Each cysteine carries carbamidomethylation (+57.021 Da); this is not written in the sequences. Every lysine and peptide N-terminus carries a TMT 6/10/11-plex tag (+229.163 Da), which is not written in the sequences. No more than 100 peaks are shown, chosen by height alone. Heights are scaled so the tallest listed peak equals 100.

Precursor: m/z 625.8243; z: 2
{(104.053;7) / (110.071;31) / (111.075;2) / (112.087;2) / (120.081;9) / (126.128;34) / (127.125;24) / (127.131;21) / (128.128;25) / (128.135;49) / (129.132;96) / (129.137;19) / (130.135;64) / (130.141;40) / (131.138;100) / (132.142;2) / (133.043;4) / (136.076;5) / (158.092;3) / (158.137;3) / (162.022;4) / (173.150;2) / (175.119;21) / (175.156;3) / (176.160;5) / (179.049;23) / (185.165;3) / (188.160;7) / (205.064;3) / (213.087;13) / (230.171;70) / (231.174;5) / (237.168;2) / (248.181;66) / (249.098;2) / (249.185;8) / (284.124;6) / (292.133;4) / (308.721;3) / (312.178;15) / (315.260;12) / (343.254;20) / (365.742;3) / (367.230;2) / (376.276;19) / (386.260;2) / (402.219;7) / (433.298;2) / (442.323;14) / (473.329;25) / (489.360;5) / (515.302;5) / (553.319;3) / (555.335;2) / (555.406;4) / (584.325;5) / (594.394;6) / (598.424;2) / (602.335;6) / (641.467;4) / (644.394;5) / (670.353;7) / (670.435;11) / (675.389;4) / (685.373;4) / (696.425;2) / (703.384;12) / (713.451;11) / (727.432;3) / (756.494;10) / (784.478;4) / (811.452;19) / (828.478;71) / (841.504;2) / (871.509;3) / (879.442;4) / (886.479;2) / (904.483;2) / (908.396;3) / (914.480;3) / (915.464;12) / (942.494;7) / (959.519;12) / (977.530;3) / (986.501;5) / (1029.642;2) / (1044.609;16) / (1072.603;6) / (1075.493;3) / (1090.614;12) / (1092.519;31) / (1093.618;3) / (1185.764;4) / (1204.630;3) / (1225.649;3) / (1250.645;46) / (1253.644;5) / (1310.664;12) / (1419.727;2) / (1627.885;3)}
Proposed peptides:
  IVRDDMLC - 99%
PTMs: only the fixed ones | Formula: C49[13C]4H92N13[15N]O16S2 | Theoretical neutral mass: 1249.6362 Da | Mass error: -1.7 ppm | Explained intensity: 63% | Stretches of unproven order: none
Fragment annotation:
104.053,Imm-M
112.087,Imm-R-NH3
126.128,reporter
127.125,reporter
127.131,reporter
128.128,reporter
128.135,reporter
129.132,reporter
129.137,reporter
130.135,reporter
130.141,reporter
131.138,reporter
132.142,reporter iso1
133.043,Imm-C(cam)
179.049,y1
230.171,tag ion
231.174,tag ion iso1
292.133,y2
315.260,a1
343.254,b1
442.323,b2
598.424,b3
696.425,b4-NH3
713.451,b4
811.452,b5-NH3
828.478,b5
908.396,y7
942.494,b6-NH3
959.519,b6
1044.609,a7
1072.603,b7
1250.645,p

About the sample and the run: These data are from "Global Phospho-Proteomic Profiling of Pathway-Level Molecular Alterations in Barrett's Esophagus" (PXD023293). Source organism: Homo sapiens. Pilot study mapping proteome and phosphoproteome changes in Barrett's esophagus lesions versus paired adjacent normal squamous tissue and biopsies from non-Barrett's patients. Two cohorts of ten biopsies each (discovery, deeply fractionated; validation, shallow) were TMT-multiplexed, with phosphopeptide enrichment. Experimental condition: material: esophageal biopsy; multiplexed: Barrett's esophagus, paired adjacent normal and non-Barrett's control biopsies. Digest: trypsin. Which instrument? Q Exactive HF-X. Note that fragments of known charge are reported as if singly charged.